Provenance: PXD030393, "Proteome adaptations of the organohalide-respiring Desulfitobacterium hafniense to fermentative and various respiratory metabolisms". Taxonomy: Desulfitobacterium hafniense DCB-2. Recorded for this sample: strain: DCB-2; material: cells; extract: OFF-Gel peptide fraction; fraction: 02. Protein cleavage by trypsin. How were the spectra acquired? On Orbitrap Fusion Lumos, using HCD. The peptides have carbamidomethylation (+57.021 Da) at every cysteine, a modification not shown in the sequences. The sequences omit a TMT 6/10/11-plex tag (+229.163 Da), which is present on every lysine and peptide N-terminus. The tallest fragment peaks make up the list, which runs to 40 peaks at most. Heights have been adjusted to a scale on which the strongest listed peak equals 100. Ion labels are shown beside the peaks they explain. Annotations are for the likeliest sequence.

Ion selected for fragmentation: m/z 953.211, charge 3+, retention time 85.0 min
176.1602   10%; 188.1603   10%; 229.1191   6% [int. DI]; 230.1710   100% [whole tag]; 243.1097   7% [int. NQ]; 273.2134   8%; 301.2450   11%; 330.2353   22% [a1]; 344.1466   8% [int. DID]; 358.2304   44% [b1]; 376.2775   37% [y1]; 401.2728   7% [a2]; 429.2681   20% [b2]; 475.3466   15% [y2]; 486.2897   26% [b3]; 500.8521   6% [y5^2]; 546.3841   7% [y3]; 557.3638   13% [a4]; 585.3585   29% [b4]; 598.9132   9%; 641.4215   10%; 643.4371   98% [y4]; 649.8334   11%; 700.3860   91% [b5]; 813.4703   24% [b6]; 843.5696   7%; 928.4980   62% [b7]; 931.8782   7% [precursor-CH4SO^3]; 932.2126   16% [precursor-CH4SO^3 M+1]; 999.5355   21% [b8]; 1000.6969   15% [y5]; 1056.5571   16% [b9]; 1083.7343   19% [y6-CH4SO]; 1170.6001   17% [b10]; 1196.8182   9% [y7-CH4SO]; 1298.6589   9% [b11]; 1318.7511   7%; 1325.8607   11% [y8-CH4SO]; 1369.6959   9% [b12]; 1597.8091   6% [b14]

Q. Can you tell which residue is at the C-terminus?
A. Lysine, written K.

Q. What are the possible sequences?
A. QAGVDIDAGNQAVELM[Oxidation]KPAVK (secure)

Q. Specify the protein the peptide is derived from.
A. Phosphoribosylformylglycinamidine cyclo-ligase (purM, B8FP03), residues 7 to 27.

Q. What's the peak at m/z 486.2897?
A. It is b3 at m/z 486.2897: the first 3 residues (QAG), charge 1+.

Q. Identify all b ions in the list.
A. b1, b2, b3, b4, b5, b6, b7, b8, b9, b10, b11, b12 and b14.

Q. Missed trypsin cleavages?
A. No missed sites.